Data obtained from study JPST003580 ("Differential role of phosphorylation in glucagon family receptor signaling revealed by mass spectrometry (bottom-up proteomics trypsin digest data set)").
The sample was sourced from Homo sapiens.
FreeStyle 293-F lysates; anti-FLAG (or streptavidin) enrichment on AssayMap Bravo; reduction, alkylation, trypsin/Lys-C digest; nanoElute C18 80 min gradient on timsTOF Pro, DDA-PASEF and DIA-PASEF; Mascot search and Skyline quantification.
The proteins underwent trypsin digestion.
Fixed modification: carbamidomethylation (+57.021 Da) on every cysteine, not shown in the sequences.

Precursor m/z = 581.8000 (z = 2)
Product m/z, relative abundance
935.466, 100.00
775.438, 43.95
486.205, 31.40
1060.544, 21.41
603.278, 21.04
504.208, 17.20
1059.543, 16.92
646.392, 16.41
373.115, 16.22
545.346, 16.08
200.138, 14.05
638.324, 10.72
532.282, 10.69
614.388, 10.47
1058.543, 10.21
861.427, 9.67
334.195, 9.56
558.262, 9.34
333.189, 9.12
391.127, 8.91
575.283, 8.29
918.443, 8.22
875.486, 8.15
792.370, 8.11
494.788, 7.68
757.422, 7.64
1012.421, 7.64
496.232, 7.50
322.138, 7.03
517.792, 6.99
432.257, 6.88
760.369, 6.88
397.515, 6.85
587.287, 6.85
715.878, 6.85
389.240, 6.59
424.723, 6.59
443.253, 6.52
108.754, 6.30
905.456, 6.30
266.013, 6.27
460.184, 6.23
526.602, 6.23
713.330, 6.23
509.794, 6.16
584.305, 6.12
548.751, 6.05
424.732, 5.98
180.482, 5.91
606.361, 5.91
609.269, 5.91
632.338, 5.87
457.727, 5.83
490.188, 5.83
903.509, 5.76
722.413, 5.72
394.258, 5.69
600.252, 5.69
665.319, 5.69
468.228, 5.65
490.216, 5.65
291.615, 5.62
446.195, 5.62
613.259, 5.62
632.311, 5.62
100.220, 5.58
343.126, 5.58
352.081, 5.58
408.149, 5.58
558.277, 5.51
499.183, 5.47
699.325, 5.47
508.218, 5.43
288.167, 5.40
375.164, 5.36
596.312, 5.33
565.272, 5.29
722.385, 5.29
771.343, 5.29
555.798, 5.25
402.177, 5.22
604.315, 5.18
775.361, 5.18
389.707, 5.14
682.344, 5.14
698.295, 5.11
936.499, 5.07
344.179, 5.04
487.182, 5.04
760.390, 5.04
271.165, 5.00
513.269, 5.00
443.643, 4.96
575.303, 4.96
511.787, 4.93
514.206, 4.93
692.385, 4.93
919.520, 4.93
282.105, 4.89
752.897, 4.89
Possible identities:
- NICETIVWK	99%
Modifications: only the fixed ones
Molecular formula: C52H83N13O15S
Calculated monoisotopic mass: 1161.5852 Da
Mass error: +0.2 ppm
Intensity explained: 32%
Cleavages seen: 6 of 8
Observed mass: 1161.585 Da
Specificity: one end was not made by the enzyme
Order not fixed by the main ion series: N1-I2, W8-K9
Labelled peaks:
a2 200.138
y2 333.189
int. ETI 344.179
int. CET-H2O 373.115
int. CET 391.127
y3 432.257
int. ETIV 443.253
y7^2 468.228
y4 545.346
b5-H2O 600.252
y5 646.392
b6-H2O 713.330
y6-H2O 757.422
y6 775.438
y7-NH3 918.443
y7 935.466